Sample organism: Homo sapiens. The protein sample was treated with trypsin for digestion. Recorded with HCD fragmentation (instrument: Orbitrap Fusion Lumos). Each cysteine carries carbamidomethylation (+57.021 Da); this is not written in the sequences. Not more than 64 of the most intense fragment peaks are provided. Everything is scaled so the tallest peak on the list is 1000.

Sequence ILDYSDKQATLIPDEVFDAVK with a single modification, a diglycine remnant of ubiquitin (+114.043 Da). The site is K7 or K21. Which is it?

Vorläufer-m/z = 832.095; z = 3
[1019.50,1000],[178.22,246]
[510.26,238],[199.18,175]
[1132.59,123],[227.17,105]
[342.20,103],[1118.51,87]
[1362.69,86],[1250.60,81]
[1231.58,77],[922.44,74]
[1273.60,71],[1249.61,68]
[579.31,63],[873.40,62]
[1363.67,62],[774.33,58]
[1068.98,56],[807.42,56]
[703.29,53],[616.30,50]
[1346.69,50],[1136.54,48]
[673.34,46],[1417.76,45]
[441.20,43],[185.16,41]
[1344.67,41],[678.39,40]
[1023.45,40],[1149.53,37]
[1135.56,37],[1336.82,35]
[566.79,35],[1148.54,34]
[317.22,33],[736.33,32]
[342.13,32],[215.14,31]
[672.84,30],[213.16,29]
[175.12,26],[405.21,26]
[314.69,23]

The modification is assigned to K7: ILDYSDK[+114.0429]QATLIPDEVFDAVK. Compatible with y9++ at 510.26, y9 at 1019.50 and y10 at 1132.59: K7. Not compatible: K21.

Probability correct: 99%
What each peak is:
199.18: a2
215.14: int TL
227.17: b2
317.22: y3
342.13: int PDE
342.20: b3
510.26: y9++
566.79: y10++
579.31: y5
616.30: b10-H2O++
672.84: b11-H2O++
673.34: b11-NH3++
678.39: y6
703.29: int PDEVFD
807.42: y7
922.44: y8
1019.50: y9
1132.59: y10
1231.58: b10-H2O
1249.61: b10
1344.67: b11-H2O
1362.69: b11
1417.76: y13